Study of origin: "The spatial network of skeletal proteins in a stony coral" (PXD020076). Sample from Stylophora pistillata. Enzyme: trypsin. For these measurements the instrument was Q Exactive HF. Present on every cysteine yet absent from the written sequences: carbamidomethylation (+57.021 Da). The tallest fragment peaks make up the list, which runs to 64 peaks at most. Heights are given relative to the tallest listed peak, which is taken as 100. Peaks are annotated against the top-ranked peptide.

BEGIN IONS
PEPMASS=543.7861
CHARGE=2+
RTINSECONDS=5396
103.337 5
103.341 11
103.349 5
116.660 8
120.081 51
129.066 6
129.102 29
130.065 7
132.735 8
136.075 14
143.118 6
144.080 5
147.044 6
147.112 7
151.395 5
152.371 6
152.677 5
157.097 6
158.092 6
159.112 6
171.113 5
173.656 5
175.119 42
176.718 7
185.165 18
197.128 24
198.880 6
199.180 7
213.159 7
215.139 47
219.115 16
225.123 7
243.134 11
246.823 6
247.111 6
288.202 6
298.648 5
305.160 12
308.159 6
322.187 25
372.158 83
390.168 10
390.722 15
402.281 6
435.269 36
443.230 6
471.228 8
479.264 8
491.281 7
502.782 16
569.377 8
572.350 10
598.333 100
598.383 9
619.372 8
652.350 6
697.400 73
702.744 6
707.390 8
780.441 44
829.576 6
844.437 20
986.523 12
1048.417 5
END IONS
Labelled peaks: imm. F at 120.081, imm. Y at 136.075, y1-17 at 158.092, y1 at 175.119, a2 at 215.139, int M[+15.9949]V-28 at 219.115, b2-18 at 225.123, b2 at 243.134, int M[+15.9949]V at 247.111, y2-17 at 305.160, y2 at 322.187, b3-18 at 372.158, b3 at 390.168, y3 at 435.269, b4-18 at 471.228, y7^2 at 479.264, y4 at 598.333, y5 at 697.400, y6-64 at 780.441, y6 at 844.437
Proposed sequence: EIM[+15.9949]VYLFR, probability 0.99
Formula: C51H79N11O13S
Calculated monoisotopic mass: 1085.5580 Da
Share of listed intensity explained: 63%
Bond coverage: 7 of 7
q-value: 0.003
Neutral mass: 1085.558 Da
Specificity: one end was not made by the enzyme
Residues whose order the peaks leave open: none